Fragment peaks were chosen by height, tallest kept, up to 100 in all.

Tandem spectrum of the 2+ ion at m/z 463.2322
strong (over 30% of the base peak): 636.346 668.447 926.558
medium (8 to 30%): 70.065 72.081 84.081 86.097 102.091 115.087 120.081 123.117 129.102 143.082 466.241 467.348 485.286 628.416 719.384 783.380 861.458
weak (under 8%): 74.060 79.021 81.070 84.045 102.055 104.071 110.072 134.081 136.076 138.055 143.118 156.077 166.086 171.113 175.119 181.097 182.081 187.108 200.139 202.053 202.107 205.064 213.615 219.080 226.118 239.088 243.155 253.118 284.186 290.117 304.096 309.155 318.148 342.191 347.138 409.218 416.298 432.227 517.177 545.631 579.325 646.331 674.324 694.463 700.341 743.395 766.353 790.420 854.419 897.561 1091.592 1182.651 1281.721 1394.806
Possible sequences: {"AAM[+15.9949]GLGRSF": "confident, 99%"}
Modified residues: oxidation on M3
Calculated monoisotopic mass: 924.4487 Da
Precursor error: +1.2 ppm
Explained intensity: 27%
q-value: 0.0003
From protein: Large ribosomal subunit protein bL19m (MRPL19, P49406)
Organism: Homo sapiens
Observed mass: 924.450 Da
Order not fixed by the main ion series: none
Peak identities:
  166.09 y1
  253.12 y2
  409.22 y3
  466.24 y4
  579.33 y5
  636.35 y6
  783.38 y7
  854.42 y8
  143.08 b2
  290.12 b3
  347.14 b4
  719.38 y7-CH4SO
  766.35 y7-NH3
  790.42 y8-CH4SO
  226.12 b3-CH4SO
  115.09 a2
  318.15 int(M[+15.9949]GL)
  86.10 imm. L/I
  120.08 imm. F

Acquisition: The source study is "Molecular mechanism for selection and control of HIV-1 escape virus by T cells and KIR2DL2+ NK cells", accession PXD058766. The study's record names Homo sapiens and Human immunodeficiency virus 1. Sample details: strain: CD4.221-C*12:02; material: B lymphoblastoid cells; treatment: HIV-1 NL4-3 PolV472A infection; genotype: virus Pol V472A mutant; time: 3 days post infection; extract: HLA class I peptides (W6/32 immunoprecipitation); fraction: even fraction pool. The peptides were analyzed without enzymatic digestion. For these measurements the instrument was Q Exactive HF.